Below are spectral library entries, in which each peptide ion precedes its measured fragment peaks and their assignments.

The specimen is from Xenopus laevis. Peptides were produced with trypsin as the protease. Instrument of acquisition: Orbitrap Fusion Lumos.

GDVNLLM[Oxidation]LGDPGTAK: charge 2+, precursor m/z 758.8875
<pre>
101.071:3
120.080:3
129.102:10 = y1-H2O+
136.075:6
147.112:9 = y1+
167.055:6
173.056:6 = b2+
175.119:5
178.294:9
180.101:3
183.112:3
185.164:6
197.091:3
199.179:3
200.139:12 = y2-H2O+
210.025:8
213.159:7
214.118:16 = int. VN
218.149:8 = y2+
228.134:11 = int. NL
239.094:4
241.118:4
244.128:5 = a3+
256.128:5 = int. PGT
261.127:5 = int. LM[Oxidation]
272.124:12 = b3+
282.181:5
286.137:3 = int. LGD
299.061:14
309.156:3
319.197:4 = y3+
327.165:5 = int. PGTA
327.203:3 = int. VNL
329.146:3 = int. DVN
340.187:4
341.146:3
341.217:3 = int. NLL
345.177:3
355.066:4
359.029:6
369.136:4 = b4-NH3+
383.152:4
386.166:9 = b4+
395.263:5
400.181:5
415.039:4
429.089:3
454.229:11
455.259:6 = y5-H2O+
471.254:7 = a5+
473.272:100 = y5+
482.226:3 = b5-NH3+
488.249:3 = int. NLLM[Oxidation]
499.250:11 = b5+
567.317:5
588.299:4 = y6+
612.333:3 = b6+
624.295:3
645.320:15 = y7+
741.351:3 = b7-H2O+
841.442:7 = y9-CH4SO+
905.437:14 = y9+
954.524:6 = y10-CH4SO+
1018.516:9 = y10+
</pre>
Estimated probability: 99%

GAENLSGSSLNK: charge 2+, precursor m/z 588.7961
<pre>
101.071:40 = a2+
102.055:35 = Imm-E
103.752:8
129.066:84 = b2+
129.102:23 = y1-H2O+
130.087:12 = y1-NH3+
147.113:13 = y1+
153.251:11
173.128:100 = int. LS-CO
178.318:60
182.443:14
201.123:46 = int. LS
216.583:15
226.083:25 = int. EN-H2O
226.118:21
228.064:13
228.135:20 = int. NL
244.093:40 = int. EN
258.110:17 = b3+
261.156:25 = y2+
311.171:19
327.130:14
468.206:17 = b5-NH3+
562.836:14
605.327:53 = y6+
692.356:75 = y7+
731.017:16
805.441:18 = y8+
837.852:14
</pre>
Estimated probability: 99%

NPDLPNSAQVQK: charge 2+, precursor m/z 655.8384
<pre>
101.071:3 = Imm-Q
129.102:7 = y1-H2O+
130.086:4 = y1-NH3+
147.113:14 = y1+
184.108:13 = a2+
185.092:3 = int. PD-CO
195.077:23 = b2-NH3+
200.103:1 = int. AQ
201.124:6 = int. DL-CO
212.103:100 = b2+
213.087:25 = int. PD
228.135:4 = int. QV
229.119:4 = int. DL
240.133:3
250.988:5
257.161:4 = y2-H2O+
258.145:9 = y2-NH3+
275.172:11 = y2+
280.166:1
281.126:1
282.111:2
287.136:1 = int. SAQ
292.093:22
293.077:10
298.176:2
299.135:3 = a3+
309.120:18 = b3-H2O+
310.104:23 = b3-NH3+
320.022:4
326.172:13 = int. PDL
327.131:34 = b3+
327.170:1
336.157:4
352.162:1
370.174:2 = int. PNSA
374.240:9 = y3+
377.181:1
378.168:2
395.193:10
405.178:3
406.164:1
412.220:7 = a4+
422.203:3 = b4-H2O+
423.189:14 = b4-NH3+
436.236:7 = y8++
440.215:20 = b4+
473.960:2
481.202:1
485.269:2 = y4-NH3+
498.231:7 = int. PNSAQ
502.300:5 = y4+
573.338:5 = y5+
580.269:1
597.299:9 = int. PNSAQV
598.816:2 = y11++
638.820:1
660.369:4 = y6+
725.355:2
774.406:5 = y7+
853.453:2 = y8-H2O+
854.437:3 = y8-NH3+
871.463:60 = y8+
984.549:9 = y9+
1099.570:4 = y10+
</pre>
Estimated probability: 99%